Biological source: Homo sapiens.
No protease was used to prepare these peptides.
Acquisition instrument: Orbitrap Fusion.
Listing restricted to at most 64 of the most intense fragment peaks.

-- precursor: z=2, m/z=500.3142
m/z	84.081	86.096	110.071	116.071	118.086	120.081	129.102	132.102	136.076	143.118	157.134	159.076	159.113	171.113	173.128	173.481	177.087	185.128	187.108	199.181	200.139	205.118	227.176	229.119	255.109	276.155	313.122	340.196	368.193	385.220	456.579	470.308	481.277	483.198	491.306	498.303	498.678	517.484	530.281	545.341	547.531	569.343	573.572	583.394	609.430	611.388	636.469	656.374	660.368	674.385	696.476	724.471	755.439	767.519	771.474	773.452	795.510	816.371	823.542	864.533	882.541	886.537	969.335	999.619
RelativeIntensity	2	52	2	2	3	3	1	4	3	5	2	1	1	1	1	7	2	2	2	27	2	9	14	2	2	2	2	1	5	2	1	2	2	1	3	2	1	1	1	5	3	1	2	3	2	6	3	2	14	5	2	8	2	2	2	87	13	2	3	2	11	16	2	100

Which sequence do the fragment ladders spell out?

The neutral mass is 998.614 Da for the 2+ precursor at m/z 500.3142.

y fragments, read from the C-terminus, starting with one water and one proton (19.018):
y1 118.086: +99.068 = V
y2 205.118: +87.032 = S
y3 276.155: +71.037 = A
y5 545.341: +269.186 = a gap that could be L/I + R
y6 660.368: +115.027 = D
y7 773.452: +113.084 = L/I
y8 886.537: +113.085 = L/I
From the last y ion to the whole peptide (MH+): 113.08 = L/I

The b ladder begins at 1.007 (a proton) and is read from the N-terminus:
b2 227.176: +226.169 = maybe L/I + L/I
b? 611.388: +384.212 = an unread stretch
b? 724.471: +113.083 = L/I
b? 795.510: +71.039 = A
b? 882.541: +87.031 = S
Whole peptide (MH+, less water) minus the last b ion: 99.07 = V

Given the precursor mass, the b ion at 611.388 and the y ion at 545.341 break bonds that are 156.10 apart: R

The matched peptide reads LLLDRIASV and has a calculated mass of 998.612 Da. These steps cannot tell L from I.

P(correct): 99%
Identified fragments:
86.096  L/I immonium
118.086  y1
157.134  int(IA-CO)
159.076  int(AS)
185.128  int(IA)
187.108  y2-H2O
199.181  a2
205.118  y2
227.176  b2
229.119  int(LD)
276.155  y3
385.220  int(LDR)
491.306  precursor-H2O++
498.303  int(LLDR)
545.341  y5
583.394  a5
611.388  b5
660.368  y6
696.476  a6
724.471  b6
755.439  y7-H2O
767.519  a7
773.452  y7
795.510  b7
864.533  b8-H2O
882.541  b8
886.537  y8
999.619  precursor